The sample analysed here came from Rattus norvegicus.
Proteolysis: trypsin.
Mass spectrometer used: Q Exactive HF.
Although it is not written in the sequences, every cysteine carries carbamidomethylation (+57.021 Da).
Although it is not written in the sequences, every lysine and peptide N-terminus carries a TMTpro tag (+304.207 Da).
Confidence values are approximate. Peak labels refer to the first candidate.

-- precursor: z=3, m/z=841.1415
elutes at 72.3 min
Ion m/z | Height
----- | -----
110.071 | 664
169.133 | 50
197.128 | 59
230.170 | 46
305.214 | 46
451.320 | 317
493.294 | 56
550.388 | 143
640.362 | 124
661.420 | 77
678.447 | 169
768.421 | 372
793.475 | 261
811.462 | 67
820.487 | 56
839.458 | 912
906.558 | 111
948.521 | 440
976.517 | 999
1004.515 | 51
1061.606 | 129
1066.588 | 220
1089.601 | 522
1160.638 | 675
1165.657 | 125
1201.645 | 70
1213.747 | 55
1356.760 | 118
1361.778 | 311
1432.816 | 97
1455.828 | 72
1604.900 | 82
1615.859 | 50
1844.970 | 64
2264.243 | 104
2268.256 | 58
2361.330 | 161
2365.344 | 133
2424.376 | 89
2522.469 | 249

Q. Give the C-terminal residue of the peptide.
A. Lysine, symbol K.

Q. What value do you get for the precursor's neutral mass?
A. The calculation (m/z − 1.00728) × 3 returns 2520.403 Da.

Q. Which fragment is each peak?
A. [(451.320, "y1"), (550.388, "y2"), (678.447, "y3"), (793.475, "y4"), (906.558, "y5"), (1066.588, "y6"), (1165.657, "y7"), (1361.778, "y9"), (1432.816, "y10"), (493.294, "b2"), (640.362, "b3"), (768.421, "b4"), (839.458, "b5"), (976.517, "b6"), (1089.601, "b7"), (1160.638, "b8"), (1356.760, "b10"), (1455.828, "b11"), (1615.859, "b12"), (661.420, "y3-NH3"), (811.462, "a5"), (948.521, "a6"), (1061.606, "a7"), (169.133, "int PV-CO"), (197.128, "int PV"), (110.071, "H immonium"), (305.214, "cleaved tag")]

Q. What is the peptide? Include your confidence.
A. {"STFQAHLAPVVCIDQVK": "confident"}

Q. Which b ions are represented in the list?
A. b2, b3, b4, b5, b6, b7, b8, b10, b11 and b12.